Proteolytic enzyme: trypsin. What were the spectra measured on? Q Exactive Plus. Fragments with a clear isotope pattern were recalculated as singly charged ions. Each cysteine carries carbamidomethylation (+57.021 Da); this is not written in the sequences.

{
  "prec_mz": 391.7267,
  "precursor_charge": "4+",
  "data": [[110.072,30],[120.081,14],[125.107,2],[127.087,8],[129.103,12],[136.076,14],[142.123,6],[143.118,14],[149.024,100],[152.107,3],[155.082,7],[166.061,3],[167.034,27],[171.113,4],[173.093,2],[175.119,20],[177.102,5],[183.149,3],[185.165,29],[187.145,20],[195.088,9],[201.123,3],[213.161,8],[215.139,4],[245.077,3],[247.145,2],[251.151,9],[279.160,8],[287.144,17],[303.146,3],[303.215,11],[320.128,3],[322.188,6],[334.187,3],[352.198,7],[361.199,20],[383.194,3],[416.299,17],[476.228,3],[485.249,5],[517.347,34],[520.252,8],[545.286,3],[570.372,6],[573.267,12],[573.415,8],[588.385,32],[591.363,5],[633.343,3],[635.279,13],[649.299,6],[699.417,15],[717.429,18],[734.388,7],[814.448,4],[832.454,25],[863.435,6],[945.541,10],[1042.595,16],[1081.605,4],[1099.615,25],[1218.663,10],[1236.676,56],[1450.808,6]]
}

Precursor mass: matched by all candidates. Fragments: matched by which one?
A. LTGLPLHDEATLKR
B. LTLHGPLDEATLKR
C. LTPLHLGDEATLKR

LTLHGPLDEATLKR, candidate B.

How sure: secure
Assignments:
110.072	imm(H)
127.087	int. GP-CO
155.082	int. GP
173.093	int. AT
175.119	y1
187.145	a2
195.088	int. HG
215.139	b2
245.077	int. DE
251.151	int. LH
303.215	y2
334.187	int. TLH-H2O
352.198	int. TLH
383.194	int. GPLD
416.299	y3
517.347	y4
570.372	y5-H2O
588.385	y5
699.417	y6-H2O
717.429	y6
814.448	y7-H2O
832.454	y7
945.541	y8
1042.595	y9
1081.605	y10-H2O
1099.615	y10
1218.663	y11-H2O
1236.676	y11
1450.808	y13